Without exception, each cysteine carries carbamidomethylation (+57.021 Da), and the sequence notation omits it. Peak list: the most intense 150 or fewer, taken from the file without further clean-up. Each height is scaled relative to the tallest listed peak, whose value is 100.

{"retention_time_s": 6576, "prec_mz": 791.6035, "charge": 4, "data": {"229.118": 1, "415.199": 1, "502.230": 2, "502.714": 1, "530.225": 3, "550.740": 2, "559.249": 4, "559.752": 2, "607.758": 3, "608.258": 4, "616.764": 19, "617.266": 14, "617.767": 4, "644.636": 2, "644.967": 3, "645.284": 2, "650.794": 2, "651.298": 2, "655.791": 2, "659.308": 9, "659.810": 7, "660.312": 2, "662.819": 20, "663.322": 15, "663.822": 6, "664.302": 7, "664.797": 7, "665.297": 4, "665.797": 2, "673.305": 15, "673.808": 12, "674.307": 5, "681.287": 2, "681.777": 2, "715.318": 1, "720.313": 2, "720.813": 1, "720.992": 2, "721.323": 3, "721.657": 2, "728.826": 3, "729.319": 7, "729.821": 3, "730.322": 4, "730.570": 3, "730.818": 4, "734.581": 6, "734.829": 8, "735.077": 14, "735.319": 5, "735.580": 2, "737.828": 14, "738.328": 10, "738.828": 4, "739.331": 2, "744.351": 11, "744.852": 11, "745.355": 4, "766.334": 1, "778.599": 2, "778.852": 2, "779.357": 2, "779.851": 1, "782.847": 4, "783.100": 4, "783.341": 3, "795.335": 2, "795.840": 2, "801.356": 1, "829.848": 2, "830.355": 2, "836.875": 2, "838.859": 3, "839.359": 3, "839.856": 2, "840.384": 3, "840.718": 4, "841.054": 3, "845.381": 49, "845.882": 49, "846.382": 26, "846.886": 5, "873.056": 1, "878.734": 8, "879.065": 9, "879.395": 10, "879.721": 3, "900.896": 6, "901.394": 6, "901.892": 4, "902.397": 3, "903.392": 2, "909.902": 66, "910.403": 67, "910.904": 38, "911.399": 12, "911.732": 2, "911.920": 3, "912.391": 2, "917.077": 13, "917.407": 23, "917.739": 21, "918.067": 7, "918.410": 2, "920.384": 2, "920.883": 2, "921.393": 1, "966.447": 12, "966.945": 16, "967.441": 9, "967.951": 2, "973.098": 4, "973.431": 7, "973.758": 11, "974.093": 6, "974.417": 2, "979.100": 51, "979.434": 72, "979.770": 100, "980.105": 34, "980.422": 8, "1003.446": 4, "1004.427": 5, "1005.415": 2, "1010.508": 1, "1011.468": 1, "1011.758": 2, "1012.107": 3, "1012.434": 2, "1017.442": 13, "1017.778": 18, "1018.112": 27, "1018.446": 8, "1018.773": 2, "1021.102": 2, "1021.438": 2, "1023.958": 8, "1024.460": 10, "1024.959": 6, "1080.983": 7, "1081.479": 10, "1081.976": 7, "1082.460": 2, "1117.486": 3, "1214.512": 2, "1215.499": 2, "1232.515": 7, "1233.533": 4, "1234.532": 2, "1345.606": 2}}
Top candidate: LDWDDRTTNDLEDSYGQEWTYEQRK [very strong, 99%]
Theoretical neutral mass: 3162.3803 Da
Bond coverage: 15 of 24
Protein match: Sodium/potassium-transporting ATPase subunit alpha-2 (Atp1a2, Q6PIE5)
Observed mass: 3162.385 Da
Matched peaks: 229.12 b2, 415.20 b3, 502.23 b8 2+, 530.23 b4, 550.74 b9-NH3 2+, 559.25 b9 2+, 559.75 b9 2+ isotope, 607.76 b10-H2O 2+, 608.26 b10-NH3 2+, 616.76 b10 2+, 617.27 b10 2+ isotope, 617.77 b10 2+ 2nd isotope, 644.64 y15 3+, 644.97 y15 3+ isotope, 662.82 y10 2+, 663.32 y10 2+ isotope, 663.82 y10 2+ 2nd isotope, 664.30 b11-H2O 2+, 664.80 b11-H2O 2+ isotope, 665.30 b11-H2O 2+ 2nd isotope, 665.80 b11-H2O 2+ 3rd isotope, 673.31 b11 2+, 673.81 b11 2+ isotope, 674.31 b11 2+ 2nd isotope, 720.99 y17 3+, 721.32 y17 3+ isotope, 721.66 y17 3+ 2nd isotope, 728.83 b12-H2O 2+, 729.32 b12-NH3 2+, 729.82 b12-NH3 2+ isotope, 730.32 b12-NH3 2+ 2nd isotope, 730.82 b12-NH3 2+ 3rd isotope, 734.58 y23 4+, 734.83 y23 4+ isotope, 735.08 y23 4+ 2nd isotope, 737.83 b12 2+, 738.33 b12 2+ isotope, 738.83 b12 2+ 2nd isotope, 739.33 b12 2+ 3rd isotope, 744.35 y11 2+, 744.85 y11 2+ isotope, 745.36 y11 2+ 2nd isotope, 778.85 y12-H2O 2+, 779.36 y12-H2O 2+ isotope, 795.34 b13 2+, 795.84 b13 2+ isotope, 801.36 b6, 829.85 b14-H2O 2+, 830.36 b14-H2O 2+ isotope, 836.88 y13-NH3 2+, 838.86 b14 2+, 839.36 b14 2+ isotope, 839.86 b14 2+ 2nd isotope, 840.38 y20 3+, 840.72 y20 3+ isotope, 841.05 y20 3+ 2nd isotope, 845.38 y13 2+, 845.88 y13 2+ isotope, 846.38 y13 2+ 2nd isotope, 846.89 y13 2+ 3rd isotope, 878.73 y21 3+, 879.07 y21 3+ isotope, 879.40 y21 3+ 2nd isotope, 900.90 y14-H2O 2+, 901.39 y14-H2O 2+ isotope, 901.89 y14-H2O 2+ 2nd isotope, 902.40 y14-H2O 2+ 3rd isotope, 909.90 y14 2+, 910.40 y14 2+ isotope, 910.90 y14 2+ 2nd isotope, 911.40 y14 2+ 3rd isotope, 917.08 y22 3+, 917.41 y22 3+ isotope, 917.74 y22 3+ 2nd isotope, 918.07 y22 3+ 3rd isotope, 920.38 b15 2+, 920.88 b15 2+ isotope, 921.39 b15 2+ 2nd isotope, 966.45 y15 2+, 966.95 y15 2+ isotope, 967.44 y15 2+ 2nd isotope, 967.95 y15 2+ 3rd isotope, 979.10 y23 3+, 979.43 y23 3+ isotope, 979.77 y23 3+ 2nd isotope, 980.11 y23 3+ 3rd isotope, 1003.45 b8, 1004.43 b17-NH3 2+, 1010.51 y7, 1017.44 y24 3+, 1017.78 y24 3+ isotope, 1018.11 y24 3+ 2nd isotope, 1018.45 y24 3+ 3rd isotope, 1023.96 y16 2+, 1024.46 y16 2+ isotope, 1024.96 y16 2+ 2nd isotope, 1080.98 y17 2+, 1081.48 y17 2+ isotope, 1081.98 y17 2+ 2nd isotope, 1117.49 b9, 1214.51 b10-H2O, 1215.50 b10-NH3, 1232.52 b10, 1345.61 b11

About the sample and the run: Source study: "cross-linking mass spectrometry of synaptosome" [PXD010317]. The material is from Mus musculus. Sample conditions: run type: fraction series; strain: C57BL/6; material: cerebellum; extract: synaptosome fraction; treatment: DSSO cross-linking; fraction: SCX fraction 18. The proteins underwent trypsin digestion. Fragment spectra were generated by CID and measured on LTQ Orbitrap Elite.